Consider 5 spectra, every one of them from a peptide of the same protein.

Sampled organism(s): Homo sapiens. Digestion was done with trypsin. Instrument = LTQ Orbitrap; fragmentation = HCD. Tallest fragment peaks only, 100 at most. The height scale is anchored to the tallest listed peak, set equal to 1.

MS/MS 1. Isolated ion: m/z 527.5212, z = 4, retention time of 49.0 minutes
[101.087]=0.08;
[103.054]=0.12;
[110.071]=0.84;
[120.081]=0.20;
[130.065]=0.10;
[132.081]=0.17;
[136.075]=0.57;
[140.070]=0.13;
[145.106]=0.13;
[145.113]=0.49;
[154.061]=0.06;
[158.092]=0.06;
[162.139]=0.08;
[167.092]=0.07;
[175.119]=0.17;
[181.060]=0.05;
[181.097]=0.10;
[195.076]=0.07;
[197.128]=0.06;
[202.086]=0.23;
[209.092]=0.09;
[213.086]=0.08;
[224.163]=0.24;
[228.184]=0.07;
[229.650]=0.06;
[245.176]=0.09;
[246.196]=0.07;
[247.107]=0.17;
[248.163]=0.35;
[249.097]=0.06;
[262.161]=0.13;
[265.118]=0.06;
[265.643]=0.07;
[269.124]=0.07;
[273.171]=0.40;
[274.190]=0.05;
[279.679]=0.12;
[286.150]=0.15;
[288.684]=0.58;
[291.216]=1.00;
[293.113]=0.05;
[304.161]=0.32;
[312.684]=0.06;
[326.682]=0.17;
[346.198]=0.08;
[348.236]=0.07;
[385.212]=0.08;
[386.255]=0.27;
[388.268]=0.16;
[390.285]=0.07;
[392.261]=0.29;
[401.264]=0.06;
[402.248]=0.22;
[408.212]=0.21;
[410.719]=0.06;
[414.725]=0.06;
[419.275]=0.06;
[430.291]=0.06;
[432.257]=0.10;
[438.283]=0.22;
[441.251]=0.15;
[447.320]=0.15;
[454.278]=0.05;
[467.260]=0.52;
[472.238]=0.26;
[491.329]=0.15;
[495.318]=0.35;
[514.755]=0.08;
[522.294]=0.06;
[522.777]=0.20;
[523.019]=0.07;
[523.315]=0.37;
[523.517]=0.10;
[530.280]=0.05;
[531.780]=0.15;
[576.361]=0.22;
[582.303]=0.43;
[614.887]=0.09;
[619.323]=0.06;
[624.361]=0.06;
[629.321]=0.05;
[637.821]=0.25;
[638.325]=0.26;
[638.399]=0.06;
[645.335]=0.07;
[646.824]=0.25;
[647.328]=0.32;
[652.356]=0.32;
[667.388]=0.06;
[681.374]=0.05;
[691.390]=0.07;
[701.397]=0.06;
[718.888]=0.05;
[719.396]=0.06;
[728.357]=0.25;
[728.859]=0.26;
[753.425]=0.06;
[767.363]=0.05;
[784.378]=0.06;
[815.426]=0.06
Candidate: [+144.1021]-QLHEYETELEDERK[+144.1021]
Estimated probability: 99%
Could also be: nothing close
Annotated peaks: 110.071 H immonium, 136.075 Y immonium, 224.163 y2++, 245.176 a1, 262.161 b3++, 265.118 int EY-CO, 273.171 b1, 274.190 y1-NH3, 279.679 y3-H2O++, 286.150 int ER, 288.684 y3++, 291.216 y1, 293.113 int EY, 326.682 b4++, 346.198 y4++, 386.255 b2, 408.212 b5++, 410.719 y5++, 430.291 y2-NH3, 447.320 y2, 467.260 y6++, 495.318 a3, 522.777 y7-H2O++, 523.019 precursor-H2O++++, 523.315 b3, 531.780 y7++, 576.361 y3, 582.303 y8++, 624.361 a4, 637.821 y9-H2O++, 638.325 y9-NH3++, 646.824 y9++, 647.328 y9++ isotope, 652.356 b4, 691.390 y4, 728.357 y10++, 728.859 y10++ isotope, 784.378 y11-NH3++, 815.426 b5

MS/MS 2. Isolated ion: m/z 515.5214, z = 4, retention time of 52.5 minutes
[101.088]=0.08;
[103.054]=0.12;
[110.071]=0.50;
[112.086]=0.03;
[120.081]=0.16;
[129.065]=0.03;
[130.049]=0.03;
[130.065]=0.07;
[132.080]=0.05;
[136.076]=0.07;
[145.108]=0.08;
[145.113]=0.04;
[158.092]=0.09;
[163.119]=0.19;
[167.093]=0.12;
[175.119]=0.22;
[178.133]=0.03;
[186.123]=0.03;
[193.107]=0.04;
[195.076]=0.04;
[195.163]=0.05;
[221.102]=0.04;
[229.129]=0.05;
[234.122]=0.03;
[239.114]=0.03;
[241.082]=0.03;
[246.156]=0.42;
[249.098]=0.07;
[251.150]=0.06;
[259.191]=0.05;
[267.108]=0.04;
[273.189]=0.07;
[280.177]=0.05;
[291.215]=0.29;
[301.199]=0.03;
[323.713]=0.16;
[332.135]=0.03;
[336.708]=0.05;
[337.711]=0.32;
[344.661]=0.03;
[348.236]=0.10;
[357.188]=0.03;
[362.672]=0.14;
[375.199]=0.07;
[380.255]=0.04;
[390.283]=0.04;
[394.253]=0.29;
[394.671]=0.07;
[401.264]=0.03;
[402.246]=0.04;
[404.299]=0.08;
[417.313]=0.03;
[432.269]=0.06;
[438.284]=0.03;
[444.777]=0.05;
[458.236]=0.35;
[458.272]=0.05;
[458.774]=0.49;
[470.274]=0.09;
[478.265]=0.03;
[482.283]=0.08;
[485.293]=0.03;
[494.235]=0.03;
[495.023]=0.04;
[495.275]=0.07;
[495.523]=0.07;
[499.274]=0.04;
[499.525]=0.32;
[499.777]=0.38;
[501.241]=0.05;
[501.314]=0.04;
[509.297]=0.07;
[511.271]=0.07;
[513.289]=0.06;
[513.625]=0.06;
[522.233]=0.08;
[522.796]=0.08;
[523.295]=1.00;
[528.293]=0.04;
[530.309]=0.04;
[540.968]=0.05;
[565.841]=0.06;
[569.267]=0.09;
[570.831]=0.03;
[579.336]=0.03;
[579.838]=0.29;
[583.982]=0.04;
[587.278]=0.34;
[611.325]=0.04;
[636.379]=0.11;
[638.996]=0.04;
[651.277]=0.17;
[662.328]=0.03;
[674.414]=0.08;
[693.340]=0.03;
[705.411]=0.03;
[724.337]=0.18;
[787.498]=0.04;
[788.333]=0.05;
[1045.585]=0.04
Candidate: [+144.1021]-K[+144.1021]QELEEILHEM[+15.9949]EAR
Estimated probability: 99%
Could also be: nothing close
Annotated peaks: 110.071 H immonium, 112.086 R-NH3 immonium, 158.092 y1-NH3, 175.119 y1, 229.129 y2-NH3, 239.114 int HE-CO, 246.156 y2, 249.098 int HE-H2O, 251.150 int LH, 267.108 int HE, 273.189 b2++, 337.711 b3++, 357.188 y3-H2O, 362.672 y6-CH4SO++, 375.199 y3, 394.253 b4++, 394.671 y6++, 417.313 b1, 458.236 y4-CH4SO, 458.774 b5++, 470.274 b9+++, 499.525 precursor-CH4SO++++, 499.777 precursor-CH4SO++++ isotope, 511.271 precursor-NH3++++, 513.289 b10+++, 513.625 b10+++ isotope, 522.233 y4, 523.295 b6++, 570.831 b7-H2O++, 579.838 b7++, 587.278 y5-CH4SO, 636.379 b8++, 651.277 y5, 674.414 b3, 693.340 y11++, 724.337 y6-CH4SO, 787.498 b4, 788.333 y6, 1045.585 b6

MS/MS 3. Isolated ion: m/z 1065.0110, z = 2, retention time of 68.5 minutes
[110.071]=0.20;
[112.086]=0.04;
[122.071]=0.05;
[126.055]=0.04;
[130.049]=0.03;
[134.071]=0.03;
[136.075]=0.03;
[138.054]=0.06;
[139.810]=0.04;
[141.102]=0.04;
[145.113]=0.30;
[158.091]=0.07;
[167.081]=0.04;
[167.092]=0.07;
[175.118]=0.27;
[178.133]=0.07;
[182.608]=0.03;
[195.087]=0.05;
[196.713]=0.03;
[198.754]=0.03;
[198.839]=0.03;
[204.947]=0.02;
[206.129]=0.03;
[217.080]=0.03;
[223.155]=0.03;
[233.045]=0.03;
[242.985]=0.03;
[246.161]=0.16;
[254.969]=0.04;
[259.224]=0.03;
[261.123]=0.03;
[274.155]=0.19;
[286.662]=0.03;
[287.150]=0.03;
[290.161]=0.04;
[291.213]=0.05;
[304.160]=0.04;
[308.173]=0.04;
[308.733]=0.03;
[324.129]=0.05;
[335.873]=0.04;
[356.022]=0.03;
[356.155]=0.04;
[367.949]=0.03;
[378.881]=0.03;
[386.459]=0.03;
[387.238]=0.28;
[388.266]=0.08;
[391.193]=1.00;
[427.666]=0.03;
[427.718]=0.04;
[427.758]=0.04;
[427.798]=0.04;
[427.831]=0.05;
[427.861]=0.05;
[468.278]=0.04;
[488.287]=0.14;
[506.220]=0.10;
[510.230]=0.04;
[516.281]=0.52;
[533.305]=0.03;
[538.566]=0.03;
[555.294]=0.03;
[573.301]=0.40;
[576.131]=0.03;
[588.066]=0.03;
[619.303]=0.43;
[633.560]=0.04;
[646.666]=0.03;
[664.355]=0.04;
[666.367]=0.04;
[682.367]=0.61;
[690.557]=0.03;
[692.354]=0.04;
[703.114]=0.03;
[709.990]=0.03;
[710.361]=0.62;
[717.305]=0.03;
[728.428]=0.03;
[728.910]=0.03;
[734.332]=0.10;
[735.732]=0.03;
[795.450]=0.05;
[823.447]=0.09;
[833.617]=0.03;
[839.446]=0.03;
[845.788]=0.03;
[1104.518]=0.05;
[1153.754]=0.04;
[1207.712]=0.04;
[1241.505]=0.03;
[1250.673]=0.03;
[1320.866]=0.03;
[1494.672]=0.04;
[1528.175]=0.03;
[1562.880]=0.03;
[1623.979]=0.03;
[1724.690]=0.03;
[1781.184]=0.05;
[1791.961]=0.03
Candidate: [+144.1021]-ELEGHISDLQEDLDSER
Estimated probability: 99%
Could also be: nothing close
Annotated peaks: 110.071 H immonium, 112.086 R-NH3 immonium, 158.091 y1-NH3, 167.092 int GH-CO, 175.118 y1, 195.087 int GH, 217.080 int SE, 246.161 a1, 274.155 b1, 304.160 y2, 308.173 int GHI, 324.129 int EGH, 387.238 b2, 391.193 y3, 488.287 a3, 506.220 y4, 516.281 b3, 555.294 b4-H2O, 573.301 b4, 619.303 y5, 682.367 a5, 692.354 b5-H2O, 710.361 b5, 717.305 y6-NH3, 734.332 y6, 795.450 a6, 823.447 b6, 1104.518 y9

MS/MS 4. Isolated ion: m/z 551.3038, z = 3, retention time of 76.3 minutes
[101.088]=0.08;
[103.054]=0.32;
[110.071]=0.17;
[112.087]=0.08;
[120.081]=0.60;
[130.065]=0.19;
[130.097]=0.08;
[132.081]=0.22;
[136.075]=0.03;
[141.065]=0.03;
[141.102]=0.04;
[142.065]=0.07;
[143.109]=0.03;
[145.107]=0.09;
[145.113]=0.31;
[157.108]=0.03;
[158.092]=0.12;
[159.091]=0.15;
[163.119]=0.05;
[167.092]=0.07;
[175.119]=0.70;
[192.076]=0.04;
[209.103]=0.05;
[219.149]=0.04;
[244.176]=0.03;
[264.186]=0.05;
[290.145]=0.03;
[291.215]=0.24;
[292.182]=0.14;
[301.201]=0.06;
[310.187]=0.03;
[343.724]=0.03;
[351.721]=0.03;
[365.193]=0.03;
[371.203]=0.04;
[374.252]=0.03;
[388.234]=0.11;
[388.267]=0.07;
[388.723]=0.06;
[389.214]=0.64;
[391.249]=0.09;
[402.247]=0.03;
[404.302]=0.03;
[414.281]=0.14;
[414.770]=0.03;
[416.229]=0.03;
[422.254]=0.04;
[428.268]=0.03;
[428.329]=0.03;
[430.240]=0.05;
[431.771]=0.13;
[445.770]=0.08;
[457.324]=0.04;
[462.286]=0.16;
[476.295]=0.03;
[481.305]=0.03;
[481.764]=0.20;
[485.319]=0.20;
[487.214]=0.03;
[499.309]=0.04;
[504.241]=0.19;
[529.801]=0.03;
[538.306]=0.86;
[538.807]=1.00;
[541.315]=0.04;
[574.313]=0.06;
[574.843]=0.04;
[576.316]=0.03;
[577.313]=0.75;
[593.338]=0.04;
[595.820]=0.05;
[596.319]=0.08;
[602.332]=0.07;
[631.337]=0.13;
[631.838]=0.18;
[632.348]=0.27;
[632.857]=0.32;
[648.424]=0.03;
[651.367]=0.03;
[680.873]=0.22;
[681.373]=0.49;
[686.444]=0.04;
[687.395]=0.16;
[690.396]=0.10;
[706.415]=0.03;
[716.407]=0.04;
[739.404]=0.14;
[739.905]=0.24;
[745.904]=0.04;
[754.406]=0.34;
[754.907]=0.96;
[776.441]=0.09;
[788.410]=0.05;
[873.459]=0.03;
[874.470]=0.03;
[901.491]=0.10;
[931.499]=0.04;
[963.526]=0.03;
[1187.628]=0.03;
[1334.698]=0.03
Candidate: [+144.1021]-FVADLWK[+144.1021]DVDR
Estimated probability: 99%
Could also be: nothing close
Annotated peaks: 112.087 R-NH3 immonium, 120.081 F immonium, 157.108 y1-H2O, 158.092 y1-NH3, 159.091 W immonium, 175.119 y1, 264.186 a1, 290.145 y2, 292.182 b1, 371.203 y3-H2O, 388.234 int K[+144.1021]D, 388.723 y5++, 389.214 y3, 391.249 b2, 462.286 b3, 481.764 y6++, 487.214 y4-NH3, 504.241 y4, 538.306 y7++, 538.807 y7++ isotope, 574.313 int WK[+144.1021]D, 574.843 b7++, 577.313 b4, 595.820 y8++, 602.332 int K[+144.1021]DVD, 631.337 y9++, 631.838 y9++ isotope, 632.348 b8++, 680.873 y10++, 687.395 int DLWK[+144.1021], 690.396 b5, 739.404 b10++, 776.441 y5

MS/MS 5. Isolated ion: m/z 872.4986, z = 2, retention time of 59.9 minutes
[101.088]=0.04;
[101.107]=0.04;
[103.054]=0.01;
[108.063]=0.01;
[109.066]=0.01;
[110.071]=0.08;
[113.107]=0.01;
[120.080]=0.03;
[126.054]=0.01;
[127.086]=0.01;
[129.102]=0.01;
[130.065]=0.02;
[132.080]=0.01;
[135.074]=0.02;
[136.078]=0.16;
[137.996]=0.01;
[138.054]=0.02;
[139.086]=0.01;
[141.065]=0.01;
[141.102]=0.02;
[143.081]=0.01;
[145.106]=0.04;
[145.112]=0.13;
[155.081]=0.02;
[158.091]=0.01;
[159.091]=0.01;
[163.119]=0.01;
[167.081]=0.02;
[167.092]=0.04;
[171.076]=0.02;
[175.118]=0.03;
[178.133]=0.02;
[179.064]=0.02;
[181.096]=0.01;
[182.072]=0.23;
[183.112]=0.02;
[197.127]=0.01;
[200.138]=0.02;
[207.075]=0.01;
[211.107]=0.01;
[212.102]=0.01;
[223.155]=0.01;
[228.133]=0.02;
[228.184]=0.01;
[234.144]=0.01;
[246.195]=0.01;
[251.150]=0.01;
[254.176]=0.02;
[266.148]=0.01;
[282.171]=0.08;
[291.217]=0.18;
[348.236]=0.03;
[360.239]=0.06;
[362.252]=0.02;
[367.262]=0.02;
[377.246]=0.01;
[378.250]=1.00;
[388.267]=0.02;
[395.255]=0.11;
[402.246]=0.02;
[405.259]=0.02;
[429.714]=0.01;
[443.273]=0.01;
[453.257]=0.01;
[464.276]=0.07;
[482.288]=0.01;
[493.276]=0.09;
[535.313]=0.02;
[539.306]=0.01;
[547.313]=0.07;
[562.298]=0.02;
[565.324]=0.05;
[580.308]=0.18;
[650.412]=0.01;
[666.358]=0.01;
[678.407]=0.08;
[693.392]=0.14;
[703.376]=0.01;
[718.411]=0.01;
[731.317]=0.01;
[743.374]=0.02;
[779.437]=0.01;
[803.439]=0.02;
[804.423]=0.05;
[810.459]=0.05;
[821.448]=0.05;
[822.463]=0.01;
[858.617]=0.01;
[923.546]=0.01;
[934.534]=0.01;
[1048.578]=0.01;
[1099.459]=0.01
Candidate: [+144.1021]-HISTLNIQLSDSK[+144.1021]
Estimated probability: 99%
Could also be: nothing close
Annotated peaks: 110.071 H immonium, 200.138 int LN-CO, 228.133 int LN, 254.176 a1, 282.171 b1, 291.217 y1, 360.239 y2-H2O, 367.262 a2, 377.246 b2-H2O, 378.250 y2, 395.255 b2, 464.276 b3-H2O, 482.288 b3, 493.276 y3, 562.298 y4-H2O, 565.324 b4-H2O, 580.308 y4, 678.407 b5-H2O, 693.392 y5, 803.439 y6-H2O, 804.423 y6-NH3, 810.459 b6, 821.448 y6, 923.546 b7, 934.534 y7, 1048.578 y8

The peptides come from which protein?
Myosin-11 (MYH11, P35749).